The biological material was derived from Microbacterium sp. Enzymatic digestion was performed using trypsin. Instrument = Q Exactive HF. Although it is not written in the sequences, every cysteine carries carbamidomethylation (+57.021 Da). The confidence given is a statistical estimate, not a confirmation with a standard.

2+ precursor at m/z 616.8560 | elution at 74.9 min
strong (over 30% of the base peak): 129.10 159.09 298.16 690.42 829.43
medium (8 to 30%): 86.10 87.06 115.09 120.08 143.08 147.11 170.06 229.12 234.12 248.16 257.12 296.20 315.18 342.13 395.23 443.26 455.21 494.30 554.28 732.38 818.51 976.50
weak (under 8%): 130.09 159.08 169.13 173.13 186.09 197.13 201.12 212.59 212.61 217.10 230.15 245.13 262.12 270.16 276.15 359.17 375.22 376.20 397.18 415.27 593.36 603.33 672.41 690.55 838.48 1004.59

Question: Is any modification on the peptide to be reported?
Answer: None to report.

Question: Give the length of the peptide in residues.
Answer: A total of 10 residues.

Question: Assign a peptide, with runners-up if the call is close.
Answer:
* LDWKPVVFTK	0.99

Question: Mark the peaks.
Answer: 86.10 = imm L/I, 120.08 = imm F, 129.10 = y1-H2O, 130.09 = y1-NH3, 147.11 = y1, 159.09 = imm W, 169.13 = int. PV-CO, 197.13 = int. PV, 201.12 = a2, 229.12 = b2, 230.15 = y2-H2O, 248.16 = y2, 296.20 = int. PVV, 315.18 = int. WK, 395.23 = y3, 397.18 = b3-H2O, 443.26 = int. PVVF, 494.30 = y4, 593.36 = y5, 672.41 = y6-H2O, 690.42 = y6, 818.51 = y7, 838.48 = b7, 1004.59 = y8
Further peaks fit a co-eluting peptide: AANFPEDLVEK [z=2] - 143.08 = b2, 257.12 = b3, 276.15 = y2, 375.22 = y3, 603.33 = y5, 732.38 = y6, 829.43 = y7, 976.50 = y8